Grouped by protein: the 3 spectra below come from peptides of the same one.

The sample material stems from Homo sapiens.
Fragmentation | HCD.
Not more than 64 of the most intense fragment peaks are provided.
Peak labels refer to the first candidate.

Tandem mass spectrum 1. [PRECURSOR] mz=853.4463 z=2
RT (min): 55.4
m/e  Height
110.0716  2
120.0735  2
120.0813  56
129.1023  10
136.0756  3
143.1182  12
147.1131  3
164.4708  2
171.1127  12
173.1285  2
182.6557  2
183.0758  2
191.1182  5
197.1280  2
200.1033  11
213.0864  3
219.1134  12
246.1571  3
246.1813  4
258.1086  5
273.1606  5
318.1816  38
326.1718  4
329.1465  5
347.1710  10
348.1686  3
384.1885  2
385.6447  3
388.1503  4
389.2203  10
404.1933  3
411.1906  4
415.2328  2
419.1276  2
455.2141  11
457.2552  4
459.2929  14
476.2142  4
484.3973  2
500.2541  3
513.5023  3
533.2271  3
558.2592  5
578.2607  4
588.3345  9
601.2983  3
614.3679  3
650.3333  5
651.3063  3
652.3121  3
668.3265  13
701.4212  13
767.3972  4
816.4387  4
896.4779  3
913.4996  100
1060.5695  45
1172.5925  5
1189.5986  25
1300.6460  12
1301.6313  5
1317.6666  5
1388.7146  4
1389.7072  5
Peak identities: 120.0813: imm. F | 129.1023: y1-H2O | 143.1182: a2 | 147.1131: y1 | 171.1127: b2 | 191.1182: internal-FA-CO | 200.1033: internal-AQ | 213.0864: internal-PD | 219.1134: internal-FA | 246.1813: y2 | 258.1086: internal-QE | 318.1816: b3 | 326.1718: internal-PDL | 329.1465: internal-AQE | 347.1710: internal-FAQ | 389.2203: b4 | 455.2141: internal-PDLE | 457.2552: y8 2+ | 459.2929: y4 | 476.2142: internal-FAQE | 500.2541: b5-NH3 | 588.3345: y5 | 650.3333: y11-H2O 2+ | 668.3265: internal-PDLENV | 701.4212: y6 | 816.4387: y7 | 896.4779: y8-NH3 | 913.4996: y8 | 1060.5695: y9 | 1172.5925: y10-NH3 | 1189.5986: y10 | 1300.6460: y11-NH3 | 1317.6666: y11 | 1388.7146: y12 | 1389.7072: y12 isotope
Best hit: GIFAQEFPDLENVVK
Est. probability: 99%

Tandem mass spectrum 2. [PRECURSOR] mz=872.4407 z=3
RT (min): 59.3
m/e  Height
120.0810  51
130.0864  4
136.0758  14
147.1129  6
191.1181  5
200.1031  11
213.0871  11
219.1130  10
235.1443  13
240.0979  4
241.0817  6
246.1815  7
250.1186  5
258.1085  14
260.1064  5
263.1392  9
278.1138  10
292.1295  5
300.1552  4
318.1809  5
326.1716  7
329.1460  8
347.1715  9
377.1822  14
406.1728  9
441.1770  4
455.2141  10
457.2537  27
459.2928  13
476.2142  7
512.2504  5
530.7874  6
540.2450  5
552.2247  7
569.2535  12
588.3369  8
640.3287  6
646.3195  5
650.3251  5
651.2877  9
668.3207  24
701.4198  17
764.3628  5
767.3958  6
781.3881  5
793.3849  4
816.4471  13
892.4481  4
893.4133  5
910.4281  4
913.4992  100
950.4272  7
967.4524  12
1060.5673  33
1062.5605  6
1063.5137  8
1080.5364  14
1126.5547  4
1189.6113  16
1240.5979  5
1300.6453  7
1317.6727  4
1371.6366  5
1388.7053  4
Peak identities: 120.0810: imm. F | 130.0864: y1-NH3 | 136.0758: imm. Y | 147.1129: y1 | 191.1181: internal-FA-CO | 200.1031: internal-AQ | 213.0871: internal-PD | 219.1130: internal-FA | 235.1443: a2 | 240.0979: internal-QE-H2O | 246.1815: y2 | 250.1186: internal-YN-CO | 258.1085: internal-QE | 263.1392: b2 | 278.1138: internal-YN | 292.1295: internal-YQ | 300.1552: internal-LEG | 318.1809: internal-GIF | 326.1716: internal-PDL | 329.1460: internal-AQE | 347.1715: internal-FAQ | 377.1822: b3 | 406.1728: internal-NYQ | 441.1770: internal-YNY | 455.2141: internal-PDLE | 457.2537: y8 2+ | 459.2928: y4 | 476.2142: internal-FAQE | 512.2504: a4 | 530.7874: y9 2+ | 540.2450: b4 | 569.2535: internal-PDLEN | 588.3369: y5 | 668.3207: internal-PDLENV | 701.4198: y6 | 764.3628: b6-NH3 | 781.3881: b6 | 816.4471: y7 | 910.4281: b7 | 913.4992: y8 | 950.4272: b8-NH3 | 967.4524: b8 | 1060.5673: y9 | 1063.5137: b9-NH3 | 1080.5364: b9 | 1189.6113: y10 | 1300.6453: y11-NH3 | 1317.6727: y11 | 1388.7053: y12
Best hit: VYNYQLEGIFAQEFPDLENVVK
Est. probability: 99%

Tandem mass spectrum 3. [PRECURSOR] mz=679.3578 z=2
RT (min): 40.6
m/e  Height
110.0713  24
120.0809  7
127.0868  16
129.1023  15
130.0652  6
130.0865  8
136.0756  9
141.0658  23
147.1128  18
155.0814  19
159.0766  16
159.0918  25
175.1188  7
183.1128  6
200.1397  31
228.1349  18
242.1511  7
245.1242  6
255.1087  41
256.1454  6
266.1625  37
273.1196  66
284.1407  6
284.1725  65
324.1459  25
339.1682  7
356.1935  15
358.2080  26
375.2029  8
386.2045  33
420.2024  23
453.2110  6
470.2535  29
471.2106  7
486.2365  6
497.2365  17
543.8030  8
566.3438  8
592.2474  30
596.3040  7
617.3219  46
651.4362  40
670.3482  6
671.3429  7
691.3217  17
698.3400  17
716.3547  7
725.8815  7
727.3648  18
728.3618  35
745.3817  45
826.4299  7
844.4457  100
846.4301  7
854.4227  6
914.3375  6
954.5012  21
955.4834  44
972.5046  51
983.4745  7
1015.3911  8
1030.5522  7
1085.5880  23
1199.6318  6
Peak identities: 110.0713: imm. H | 120.0809: imm. F | 129.1023: y1-H2O | 130.0865: y1-NH3 | 141.0658: b2-H2O | 147.1128: y1 | 159.0766: b2 | 159.0918: imm. W | 200.1397: internal-NL-CO | 228.1349: internal-NL | 242.1511: internal-LQ | 245.1242: a3 | 255.1087: b3-H2O | 266.1625: y2-H2O | 273.1196: b3 | 284.1725: y2 | 324.1459: internal-WH | 356.1935: internal-NLQ | 358.2080: a4 | 375.2029: internal-VQF | 386.2045: b4 | 470.2535: y3 | 497.2365: b5-NH3 | 596.3040: b6-NH3 | 617.3219: y4 | 670.3482: precursor-H2O 2+ | 745.3817: y5 | 844.4457: y6 | 955.4834: y7-NH3 | 972.5046: y7 | 1085.5880: y8 | 1199.6318: y9
Best hit: GTNLQVQFWHK
Est. probability: 99%

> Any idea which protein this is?
Deoxyribonuclease-2-alpha (DNASE2, O00115).

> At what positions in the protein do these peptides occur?
VYNYQLEGIFAQEFPDLENVVK (181-202), GIFAQEFPDLENVVK (188-202), GTNLQVQFWHK (248-258).

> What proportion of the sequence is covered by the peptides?
Coverage 9% (33/360 residues).